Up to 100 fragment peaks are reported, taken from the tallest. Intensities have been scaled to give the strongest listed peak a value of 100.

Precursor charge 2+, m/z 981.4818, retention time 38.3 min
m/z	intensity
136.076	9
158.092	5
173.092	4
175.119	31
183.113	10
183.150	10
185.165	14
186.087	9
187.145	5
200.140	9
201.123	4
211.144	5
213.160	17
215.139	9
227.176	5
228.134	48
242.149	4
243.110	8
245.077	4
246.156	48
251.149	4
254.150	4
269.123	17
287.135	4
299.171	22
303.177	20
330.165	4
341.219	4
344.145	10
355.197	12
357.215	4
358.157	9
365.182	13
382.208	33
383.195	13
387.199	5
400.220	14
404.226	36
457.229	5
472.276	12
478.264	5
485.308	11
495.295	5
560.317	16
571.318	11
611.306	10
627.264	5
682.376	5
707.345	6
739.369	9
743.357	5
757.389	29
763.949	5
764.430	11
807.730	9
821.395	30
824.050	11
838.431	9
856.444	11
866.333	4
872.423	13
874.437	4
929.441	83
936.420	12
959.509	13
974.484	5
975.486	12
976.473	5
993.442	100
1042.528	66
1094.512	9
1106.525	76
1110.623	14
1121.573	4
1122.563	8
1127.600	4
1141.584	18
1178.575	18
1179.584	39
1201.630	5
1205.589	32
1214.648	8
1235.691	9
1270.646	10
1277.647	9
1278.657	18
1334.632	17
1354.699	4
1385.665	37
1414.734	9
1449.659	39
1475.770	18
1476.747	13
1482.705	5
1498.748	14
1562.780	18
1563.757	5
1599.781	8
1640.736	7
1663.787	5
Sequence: LNATLDEVLGDNM[+15.9949]GVTGAR (0.99)
Modified residues: oxidation on M13
Formula: C80H136N24O31S
Cleavages seen: 16 of 18
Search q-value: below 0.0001
Residues whose order the peaks leave open: L1-N2, G14-V15
Fragment annotation: 175.119 y1+, 246.156 y2+, 303.177 y3+, 404.226 y4+, 560.317 y6+, 707.345 y7+, 821.395 y8+, 936.420 y9+, 993.442 y10+, 1106.525 y11+, 1205.589 y12+, 1334.632 y13+, 1449.659 y14+, 1663.787 y16+, 228.134 b2+, 299.171 b3+, 400.220 b4+, 856.444 b8+, 1141.584 b11+, 158.092 y1-NH3+, 387.199 y4-NH3+, 872.423 y9-CH4SO+, 929.441 y10-CH4SO+, 1042.528 y11-CH4SO+, 1270.646 y13-CH4SO+, 1385.665 y14-CH4SO+, 1498.748 y15-CH4SO+, 382.208 b4-H2O+, 383.195 b4-NH3+, 495.295 b5-H2O+, 611.306 b6-NH3+, 739.369 b7-H2O+, 838.431 b8-H2O+, 200.140 a2+, 173.092 int. AT, 183.113 int. VT-H2O, 185.165 int. VL-CO, 186.087 int. NA, 187.145 int. TL-CO, 201.123 int. VT, 213.160 int. VL, 215.139 int. TL, 245.077 int. DE, 269.123 int. NAT-H2O, 287.135 int. NAT, 330.165 int. TLD, 344.145 int. DEV, 457.229 int. LDEV

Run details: Proteins were cut into peptides with trypsin. MS/MS acquired on Q Exactive.